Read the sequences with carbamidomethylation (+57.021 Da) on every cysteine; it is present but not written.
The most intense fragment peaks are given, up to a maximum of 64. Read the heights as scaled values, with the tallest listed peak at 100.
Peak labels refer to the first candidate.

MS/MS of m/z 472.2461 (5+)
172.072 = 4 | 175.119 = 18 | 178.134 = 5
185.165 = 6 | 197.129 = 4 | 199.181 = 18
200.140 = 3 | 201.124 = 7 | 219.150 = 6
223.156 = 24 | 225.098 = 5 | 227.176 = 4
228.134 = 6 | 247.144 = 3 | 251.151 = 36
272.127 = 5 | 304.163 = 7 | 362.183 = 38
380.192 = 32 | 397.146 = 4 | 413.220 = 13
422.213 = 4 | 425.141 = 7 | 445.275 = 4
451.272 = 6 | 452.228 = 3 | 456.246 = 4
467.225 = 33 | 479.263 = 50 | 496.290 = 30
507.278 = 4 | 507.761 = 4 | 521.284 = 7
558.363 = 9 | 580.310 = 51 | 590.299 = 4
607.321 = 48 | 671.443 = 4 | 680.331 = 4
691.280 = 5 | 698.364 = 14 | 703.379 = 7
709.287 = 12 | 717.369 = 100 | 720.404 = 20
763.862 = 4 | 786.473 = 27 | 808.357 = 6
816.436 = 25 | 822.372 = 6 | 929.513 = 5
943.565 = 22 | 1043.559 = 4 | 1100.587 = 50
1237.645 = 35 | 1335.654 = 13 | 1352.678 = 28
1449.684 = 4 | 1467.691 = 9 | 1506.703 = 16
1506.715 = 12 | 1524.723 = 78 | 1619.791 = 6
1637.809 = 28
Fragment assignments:
- 717.369: y5
- 1524.723: y13
- 580.310: y4
- 479.263: b4
- 1100.587: y9
- 607.321: b5
- 362.183: b3-18
- 251.151: b2
- 1237.645: y10
- 467.225: y3
- 380.192: b3
- 1637.809: y14
- 1352.678: y11
- 816.436: y6
- 223.156: a2
- 720.404: b6
- 199.181: int. LL-28
- 175.119: y1
- 1506.703: y13-18
- 1335.654: y11-17
- 413.220: y10^3
- 1467.691: y12
- 304.163: y2
- 703.379: b6-17
- 425.141: int. GDN(deam)H
- 1619.791: y14-18
- 228.134: int. VQ
- 929.513: y7
- 1449.684: y12-18
- 590.299: b5-17
- 1043.559: y8
- 227.176: int. LL
- 172.072: int. GN
- 422.213: int. HGNI
- 200.140: int. VQ-28
Likeliest peptide: HIEVQLLGDN(deam)HGNIVHLYER - almost certain, 98%
Share of listed intensity explained: 78%
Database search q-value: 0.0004
Measured neutral mass: 2356.194 Da
Residues the ladder does not order: H1-I2

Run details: In terms of species, the sample is from Sordaria macrospora. The sample: material: mycelium; medium: Sordaria Westergaard's medium with 50 nM biotin and 40 mg/L arginine; time: 4 days growth; treatment: biotin boost 10 µM, 30 min; extract: biotin affinity purification (Strep-Tactin). Proteolytic enzyme: trypsin. Acquired on Q Exactive HF. Fragments with a clear isotope pattern were recalculated as singly charged ions.